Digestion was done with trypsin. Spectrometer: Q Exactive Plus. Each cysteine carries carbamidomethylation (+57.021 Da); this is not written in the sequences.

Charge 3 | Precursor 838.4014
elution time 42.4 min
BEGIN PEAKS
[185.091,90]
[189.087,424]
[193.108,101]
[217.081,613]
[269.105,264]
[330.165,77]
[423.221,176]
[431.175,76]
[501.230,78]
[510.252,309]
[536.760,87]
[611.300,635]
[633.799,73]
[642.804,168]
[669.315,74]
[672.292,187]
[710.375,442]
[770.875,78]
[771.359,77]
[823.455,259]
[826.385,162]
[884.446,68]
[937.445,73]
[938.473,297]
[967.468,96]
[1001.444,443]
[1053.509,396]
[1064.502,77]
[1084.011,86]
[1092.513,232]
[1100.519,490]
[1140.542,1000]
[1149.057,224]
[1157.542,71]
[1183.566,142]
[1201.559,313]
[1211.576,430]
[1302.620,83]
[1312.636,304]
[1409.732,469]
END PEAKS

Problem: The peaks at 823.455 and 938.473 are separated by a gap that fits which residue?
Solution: Gap: 115.018 | Match: aspartate (D) | Residue mass: 115.027

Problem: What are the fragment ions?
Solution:
  423.22 y3
  510.25 y4
  611.30 y5
  710.38 y6
  823.46 y7
  938.47 y8
  1053.51 y9
  1140.54 y10
  1211.58 y11
  1312.64 y12
  1092.51 y20++
  1149.06 y21++
  217.08 b2
  330.17 b3
  1001.44 b9
  501.23 b9++
  1100.52 b10
  1201.56 b11
  1302.62 b12
  1084.01 y20-NH3++
  1183.57 b11-H2O
  642.80 b12-H2O++
  189.09 a2
  431.18 int SDDL

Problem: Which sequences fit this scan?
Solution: SEIGVDREDVTTASDDLVTSFEK
Confidence in the match: 99%